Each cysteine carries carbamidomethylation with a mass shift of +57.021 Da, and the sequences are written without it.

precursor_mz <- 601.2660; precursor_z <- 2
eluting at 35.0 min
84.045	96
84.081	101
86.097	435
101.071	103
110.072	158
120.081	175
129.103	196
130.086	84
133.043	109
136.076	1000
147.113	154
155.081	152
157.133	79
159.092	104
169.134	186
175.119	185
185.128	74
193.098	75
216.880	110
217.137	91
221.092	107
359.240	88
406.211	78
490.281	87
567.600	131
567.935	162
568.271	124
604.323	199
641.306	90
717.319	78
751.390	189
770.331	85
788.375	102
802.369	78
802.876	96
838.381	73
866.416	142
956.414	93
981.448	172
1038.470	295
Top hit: YGDDFNMALR [90%]
Mods: none; Elemental formula: C52H76N14O17S; Calculated mass: 1200.5234 Da; Mass error: -4.9 ppm; Intensity explained: 54%; Bond coverage: 8 of 9; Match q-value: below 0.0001; Precursor neutral mass: 1200.517 Da
Peak assignments:
86.097,imm L/I
120.081,imm F
136.076,imm Y
157.133,int AL-CO
175.119,y1
185.128,int AL
193.098,a2
221.092,b2
359.240,y3
490.281,y4
604.323,y5
751.390,y6
866.416,y7
981.448,y8
1038.470,y9

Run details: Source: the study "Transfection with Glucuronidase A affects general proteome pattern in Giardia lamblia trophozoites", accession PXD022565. Species of origin: Giardia duodenalis assemblage B. Sample conditions: strain: WBC6; material: trophozoites; genotype: wild type (untransfected); medium: modified TYI-S-33. Proteolysis: trypsin. MS instrument: Q Exactive HF | fragmentation: HCD.